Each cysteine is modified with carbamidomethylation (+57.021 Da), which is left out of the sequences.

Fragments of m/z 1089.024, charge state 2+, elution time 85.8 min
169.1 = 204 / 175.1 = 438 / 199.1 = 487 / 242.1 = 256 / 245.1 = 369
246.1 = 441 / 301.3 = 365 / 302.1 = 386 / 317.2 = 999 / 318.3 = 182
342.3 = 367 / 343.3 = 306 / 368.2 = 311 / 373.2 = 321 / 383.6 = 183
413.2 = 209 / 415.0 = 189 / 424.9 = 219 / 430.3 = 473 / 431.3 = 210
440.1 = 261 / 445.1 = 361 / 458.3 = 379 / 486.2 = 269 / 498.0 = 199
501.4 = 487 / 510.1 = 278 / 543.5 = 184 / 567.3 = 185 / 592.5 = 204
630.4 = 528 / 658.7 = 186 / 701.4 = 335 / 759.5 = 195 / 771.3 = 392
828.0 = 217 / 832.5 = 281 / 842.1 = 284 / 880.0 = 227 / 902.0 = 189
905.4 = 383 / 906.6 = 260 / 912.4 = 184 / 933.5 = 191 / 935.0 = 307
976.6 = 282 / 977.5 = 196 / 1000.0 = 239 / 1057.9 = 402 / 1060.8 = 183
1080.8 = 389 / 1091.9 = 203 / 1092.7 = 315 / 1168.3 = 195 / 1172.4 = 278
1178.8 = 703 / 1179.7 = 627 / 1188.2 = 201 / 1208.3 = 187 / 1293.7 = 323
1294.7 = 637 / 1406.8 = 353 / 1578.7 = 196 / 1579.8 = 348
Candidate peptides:
1) LLDEGAGDLDSDAFQEALAAR (very high, 99%)
Calculated mass: 2176.0284 Da | Observed mass: 2176.033 Da
Matched peaks: 175.1 (y1) | 246.1 (y2) | 317.2 (y3) | 430.3 (y4) | 501.4 (y5) | 630.4 (y6) | 905.4 (y8) | 976.6 (y9) | 1178.8 (y11) | 1293.7 (y12) | 1406.8 (y13) | 1578.7 (y15) | 342.3 (b3) | 771.3 (b8) | 413.2 (y4-NH3) | 510.1 (b5-H2O) | 199.1 (a2) | 906.6 (y8 M+1) | 977.5 (y9 M+1) | 1179.7 (y11 M+1)

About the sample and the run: The sample was sourced from Methylorubrum extorquens PA1. Conditions of this sample: strain: PA1; material: bacterial cells. For digestion, trypsin was used. Spectra were recorded on Orbitrap Fusion using HCD fragmentation. Fragment m/z values are accurate only to about 0.5.